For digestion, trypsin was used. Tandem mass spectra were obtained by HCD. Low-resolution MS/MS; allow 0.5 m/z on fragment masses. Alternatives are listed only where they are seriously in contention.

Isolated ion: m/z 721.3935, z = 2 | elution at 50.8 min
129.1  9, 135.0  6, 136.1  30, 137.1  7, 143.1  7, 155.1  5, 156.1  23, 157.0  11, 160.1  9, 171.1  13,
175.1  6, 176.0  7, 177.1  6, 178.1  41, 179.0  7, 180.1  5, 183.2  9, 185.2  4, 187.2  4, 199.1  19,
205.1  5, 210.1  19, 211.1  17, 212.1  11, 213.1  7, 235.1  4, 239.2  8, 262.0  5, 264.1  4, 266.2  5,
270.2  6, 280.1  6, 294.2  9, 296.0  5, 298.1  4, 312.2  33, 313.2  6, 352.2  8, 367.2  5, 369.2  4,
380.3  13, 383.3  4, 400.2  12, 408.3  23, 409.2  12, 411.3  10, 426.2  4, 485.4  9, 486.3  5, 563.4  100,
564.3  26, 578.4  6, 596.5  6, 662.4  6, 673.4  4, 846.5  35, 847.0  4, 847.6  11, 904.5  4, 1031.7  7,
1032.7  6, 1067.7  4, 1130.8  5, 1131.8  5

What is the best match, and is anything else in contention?
TPIVGQPSVPGGPVH
Confidence: firm, 99%

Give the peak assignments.
y1	156.1
y3	352.2
y4	409.2
y6	563.4
y7	662.4
y9	846.5
y11	1031.7
y12	1130.8
b2	199.1
b3	312.2
b4	411.3
b3-H2O	294.2
b6-H2O	578.4
a2	171.1
a4	383.3
y6 iso1	564.3
y11 iso1	1032.7
y12 iso1	1131.8

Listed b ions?
b2, b3 and b4.

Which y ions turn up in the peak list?
y1, y3, y4, y6, y7, y9, y11 and y12.